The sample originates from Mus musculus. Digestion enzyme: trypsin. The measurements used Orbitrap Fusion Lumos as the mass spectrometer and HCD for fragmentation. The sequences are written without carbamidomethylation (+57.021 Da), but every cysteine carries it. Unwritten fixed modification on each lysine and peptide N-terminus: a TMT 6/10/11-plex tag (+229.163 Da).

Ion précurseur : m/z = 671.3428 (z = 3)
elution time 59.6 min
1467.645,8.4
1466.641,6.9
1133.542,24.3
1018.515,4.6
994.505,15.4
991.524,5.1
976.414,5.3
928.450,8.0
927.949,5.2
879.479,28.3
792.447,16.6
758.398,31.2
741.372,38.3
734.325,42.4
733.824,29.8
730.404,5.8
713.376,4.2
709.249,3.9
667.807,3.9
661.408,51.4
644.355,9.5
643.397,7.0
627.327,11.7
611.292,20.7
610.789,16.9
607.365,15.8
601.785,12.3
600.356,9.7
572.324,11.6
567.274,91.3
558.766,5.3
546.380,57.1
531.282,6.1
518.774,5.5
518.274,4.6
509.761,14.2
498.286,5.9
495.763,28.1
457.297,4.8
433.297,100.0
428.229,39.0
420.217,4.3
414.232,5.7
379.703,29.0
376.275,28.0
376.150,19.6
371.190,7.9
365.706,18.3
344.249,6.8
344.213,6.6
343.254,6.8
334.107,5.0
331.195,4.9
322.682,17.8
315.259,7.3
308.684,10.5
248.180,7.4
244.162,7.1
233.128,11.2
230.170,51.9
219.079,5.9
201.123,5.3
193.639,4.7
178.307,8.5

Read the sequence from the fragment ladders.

From precursor m/z 671.3428 and charge 3+, the neutral mass comes to 2011.007 Da.

y fragments, read from the C-terminus, starting with one water and one proton (19.018):
y1 376.275: +357.257 = K(+229.16)
y2 433.297: +57.022 = G
y3 546.380: +113.083 = L/I
y4 661.408: +115.028 = D
y5 792.447: +131.039 = M
y6 879.479: +87.032 = S
y7 994.505: +115.026 = D
Delta (MH+ - last y): 1017.51 = residues left unassigned

Take a proton (1.007) as the start and read the b series from the N-terminus:
b? 644.355: +643.348 = residues left unassigned
b? 758.398: +114.043 = N
b? 1018.515: +260.117 = perhaps L/I + M(+15.99), or P + Y (order unknown)
b? 1133.542: +115.027 = D
b? 1466.641: +333.099 = perhaps M(+15.99) + W (order unknown)
Mass difference, last b ion to MH+ minus H2O: 527.36 = residues left unassigned

Reading, N- to C-terminus: [gap 643.348]N[gap 260.117]DSMDLGK (unresolved stretches are given as masses). L is written for L/I.

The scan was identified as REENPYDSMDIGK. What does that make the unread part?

643.348: [+229.1629]-REE, 643.349 by calculation
260.117: PY, 260.116 by calculation
Calculated mass 2011.009 Da; observed 2011.007 Da.

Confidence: high
Annotation:
- b1(2+), 193.639
- int. SM, 219.079
- whole tag, 230.170
- b3(2+), 322.682
- int. DSM, 334.107
- b4-NH3(2+), 371.190
- int. PYD, 376.150
- y1, 376.275
- b4(2+), 379.703
- b5(2+), 428.229
- y2, 433.297
- b2-NH3, 498.286
- b6(2+), 509.761
- y3, 546.380
- b7-NH3(2+), 558.766
- b7(2+), 567.274
- b8-H2O(2+), 601.785
- b8(2+), 610.789
- b8(2+) iso1, 611.292
- b3-NH3, 627.327
- y4-H2O, 643.397
- b3, 644.355
- y4, 661.408
- int. PYDSMD, 709.249
- a4, 730.404
- b10(2+), 733.824
- b10(2+) iso1, 734.325
- b4-NH3, 741.372
- b4, 758.398
- y5, 792.447
- y6, 879.479
- y7, 994.505
- b6, 1018.515
- b7, 1133.542
- b10, 1466.641
- b10 iso1, 1467.645